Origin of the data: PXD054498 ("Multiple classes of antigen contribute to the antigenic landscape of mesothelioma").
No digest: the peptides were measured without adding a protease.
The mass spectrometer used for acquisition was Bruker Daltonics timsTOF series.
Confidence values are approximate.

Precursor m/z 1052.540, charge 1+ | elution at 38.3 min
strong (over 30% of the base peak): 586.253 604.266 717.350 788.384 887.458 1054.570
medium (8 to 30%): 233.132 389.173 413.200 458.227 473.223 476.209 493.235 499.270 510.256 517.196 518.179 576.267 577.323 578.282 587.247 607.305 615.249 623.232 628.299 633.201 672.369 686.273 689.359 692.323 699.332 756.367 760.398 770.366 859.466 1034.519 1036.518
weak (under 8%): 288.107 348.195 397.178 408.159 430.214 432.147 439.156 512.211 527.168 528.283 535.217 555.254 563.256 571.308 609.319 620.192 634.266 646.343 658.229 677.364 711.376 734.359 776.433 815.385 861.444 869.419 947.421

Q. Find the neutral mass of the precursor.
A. Multiplying (m/z − 1.00728) by 1 gives a neutral mass of 1051.533 Da.

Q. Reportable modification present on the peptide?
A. No, nothing to report.

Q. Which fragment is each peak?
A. 577.32 [y_5], 389.17 [b_3 +PYQ], 476.21 [b_4 +S], 604.27 [b_5 +Q], 717.35 [b_6 +I], 788.38 [b_7 +A], 887.46 [b_8 +V], 646.34 [y_6-H2O], 586.25 [b_5-H2O], 699.33 [b_6-H2O], 770.37 [b_7-H2O], 576.27 [a_5], 689.36 [a_6], 760.40 [a_7], 859.47 [a_8], 1034.52 [precursor-H2O], 587.25 [b_5-H2O M+1]

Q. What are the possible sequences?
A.
1. PYQSQIAVF, probability 99%

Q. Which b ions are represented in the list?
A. b3, b4, b5, b6, b7 and b8.

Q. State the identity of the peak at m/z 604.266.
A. For m/z 604.266, the assignment is b_5: the first 5 residues (PYQSQ), charge 1+.

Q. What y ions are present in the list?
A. y5.